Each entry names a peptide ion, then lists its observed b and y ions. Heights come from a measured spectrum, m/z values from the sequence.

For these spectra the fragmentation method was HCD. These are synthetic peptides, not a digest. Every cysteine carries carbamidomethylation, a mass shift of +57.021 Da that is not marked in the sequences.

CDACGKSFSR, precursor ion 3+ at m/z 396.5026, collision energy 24
514.235  999 = y9 2+
456.721  880 = y8 2+
421.203  620 = y7 2+
496.251  618 = y4
341.188  267 = y6 2+
681.368  210 = y6
262.151  156 = y2
409.219  153 = y3
175.119  133 = y1
347.102  129 = b3
276.065  83 = b2
841.398  56 = y7
312.677  48 = y5 2+
624.346  33 = y5
507.133  26 = b4

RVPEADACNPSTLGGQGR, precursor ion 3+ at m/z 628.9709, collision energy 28
474.242  999 = y5
872.458  648 = y9
1013.447  610 = b9
436.733  463 = y9 2+
739.373  402 = b7
688.374  375 = y7
587.326  352 = y6
668.336  322 = b6
899.404  276 = b8
775.406  240 = y8
417.220  166 = y4
370.190  150 = b7 2+
986.501  131 = y10
256.177  114 = b2
507.227  107 = b9 2+
553.309  72 = b5
450.206  71 = b8 2+
482.272  70 = b4
334.672  64 = b6 2+
555.753  63 = b10 2+
493.754  57 = y10 2+
232.140  43 = y2
599.269  29 = b11 2+
294.167  28 = y6 2+
360.199  20 = y3
649.793  14 = b12 2+
1197.532  13 = b11
1298.579  13 = b12
706.335  12 = b13 2+
175.119  12 = y1
277.158  11 = b5 2+
353.230  9 = b3
1146.532  9 = y11

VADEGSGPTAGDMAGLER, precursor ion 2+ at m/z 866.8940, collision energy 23
848.393  999 = y8
1117.531  679 = y11
1174.552  622 = y12
1318.606  310 = y14
919.430  306 = y9
885.395  283 = b10
781.841  274 = y16 2+
474.267  248 = y4
616.257  242 = b7
1261.584  241 = y13
559.236  215 = b6
724.328  201 = y15 2+
415.182  188 = b4
676.345  183 = y6
545.304  167 = y5
304.162  144 = y2
472.204  138 = b5
659.806  132 = y14 2+
286.140  128 = b3
814.358  121 = b9
817.360  121 = y17 2+
175.119  117 = y1
791.372  112 = y7
1259.521  103 = b14
1057.443  83 = b12
1020.478  44 = y10
587.780  44 = y12 2+
1188.484  41 = b13
942.416  33 = b11
171.113  27 = b2
417.246  26 = y3

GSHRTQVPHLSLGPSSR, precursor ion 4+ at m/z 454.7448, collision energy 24
500.757  999 = b9 2+
400.879  970 = b11 3+
503.257  867 = y5
446.236  800 = y4
457.581  671 = b13 3+
223.622  438 = y4 2+
616.341  367 = y6
703.373  340 = y7
371.869  324 = b10 3+
600.815  298 = b11 2+
685.868  276 = b13 2+
252.132  238 = y5 2+
334.167  230 = b6 2+
334.174  230 = b9 3+
557.973  221 = y15 3+
438.574  197 = b12 3+
349.183  188 = y3
557.299  159 = b10 2+
408.732  130 = y8 2+
432.228  101 = b8 2+
525.788  96 = y10 2+
383.701  88 = b7 2+
512.286  83 = y14 3+
308.674  69 = y6 2+
766.395  65 = b7
657.357  63 = b12 2+
175.119  52 = y1
262.151  51 = y2
352.190  50 = y7 2+
438.221  43 = b4
145.061  37 = b2
219.614  22 = b4 2+
539.268  19 = b5
270.138  15 = b5 2+

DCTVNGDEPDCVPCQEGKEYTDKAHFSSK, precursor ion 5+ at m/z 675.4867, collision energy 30
676.341  999 = y6
671.311  800 = y17 3+
1006.463  462 = y17 2+
276.065  210 = b2
828.370  184 = y21 3+
377.113  100 = b3
468.245  76 = y4
749.370  68 = y13 2+
605.304  67 = y5
704.334  63 = y18 3+
762.272  61 = b7
402.722  58 = y7 2+
321.177  56 = y3
813.892  54 = y14 2+
957.936  54 = y16 2+
590.224  52 = b5
638.960  49 = y16 3+
476.181  46 = b4
647.245  46 = b6
234.145  42 = y2
804.436  41 = y7
891.315  39 = b8
757.677  38 = y19 3+
592.291  35 = y10 2+
877.921  35 = y15 2+
1020.511  31 = y9
919.463  30 = y8
147.113  30 = y1
1055.997  29 = y18 2+
1193.526  26 = y20 2+
1312.617  25 = y11
656.812  23 = y11 2+
796.019  23 = y20 3+
1183.574  21 = y10
303.156  15 = y5 2+
499.916  15 = y13 3+
510.759  15 = y9 2+
226.119  9 = y6 3+

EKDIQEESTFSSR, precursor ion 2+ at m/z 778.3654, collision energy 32
1070.475  999 = y9
942.416  721 = y8
1298.586  713 = y11
813.374  421 = y7
373.172  396 = b3
684.331  394 = y6
1183.559  371 = y10
597.299  172 = y5
496.251  170 = y4
349.183  142 = y3
713.844  130 = y12 2+
175.119  99 = y1
486.256  92 = b4
258.145  88 = b2
262.151  32 = y2
743.357  31 = b6
480.219  23 = b8 2+

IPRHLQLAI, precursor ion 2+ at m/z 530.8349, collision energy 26
465.288  999 = b8 2+
429.769  749 = b7 2+
373.227  595 = b6 2+
745.447  215 = b6
474.293  188 = y8 2+
617.388  112 = b5
858.531  87 = b7
203.139  82 = y2
504.304  52 = b4
316.223  42 = y3
132.102  36 = y1
444.282  25 = y4
367.245  17 = b3
694.425  11 = y6
211.144  5 = b2

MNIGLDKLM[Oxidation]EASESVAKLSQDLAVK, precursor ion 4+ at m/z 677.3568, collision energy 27
783.417  999 = y22 3+
821.112  647 = y23 3+
246.091  495 = b2
859.126  242 = y24 3+
764.410  207 = y21 3+
726.716  182 = y20 3+
737.909  87 = y14 2+
359.175  86 = b3
837.949  72 = y16 2+
773.428  70 = y15 2+
873.504  60 = y8
629.872  59 = y12 2+
911.467  57 = y17 2+
760.420  42 = y7
147.113  38 = y1
694.393  32 = y13 2+
430.302  28 = y4
1001.599  25 = y9
885.486  23 = b8
1174.623  23 = y22 2+
246.181  22 = y2
1072.636  20 = y10
501.303  18 = y9 2+

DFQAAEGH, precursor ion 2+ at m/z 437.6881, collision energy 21
484.215  999 = y5
612.274  480 = y6
263.103  374 = b2
413.178  348 = y4
156.077  302 = y1
391.161  229 = b3
213.098  197 = y2
306.640  195 = y6 2+
342.141  128 = y3
462.198  107 = b4
380.175  68 = y7 2+

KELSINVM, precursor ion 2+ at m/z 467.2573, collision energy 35
150.058  999 = y1
685.388  439 = b6
458.261  255 = b4
571.345  241 = b5
249.127  232 = y2
371.229  145 = b3
784.456  113 = b7
258.145  65 = b2
343.198  27 = b6 2+
392.732  17 = b7 2+
363.170  11 = y3
286.176  5 = b5 2+

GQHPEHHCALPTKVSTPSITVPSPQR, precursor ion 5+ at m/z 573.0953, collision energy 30
584.315  999 = y5
292.661  271 = y5 2+
400.230  178 = y3
655.651  116 = b18 3+
527.717  109 = b9 2+
487.262  100 = y4
323.146  81 = b3
175.119  46 = y1
594.290  45 = b16 3+
1167.511  39 = b10
982.973  35 = b18 2+
492.199  34 = b8 2+
784.431  32 = y7
890.931  31 = b16 2+
686.300  29 = b6
693.346  28 = b19 3+
796.891  22 = b14 2+
412.183  21 = b7 2+
727.029  19 = b20 3+
200.619  10 = y3 2+
840.407  10 = b15 2+
747.357  9 = b13 2+
186.087  9 = b2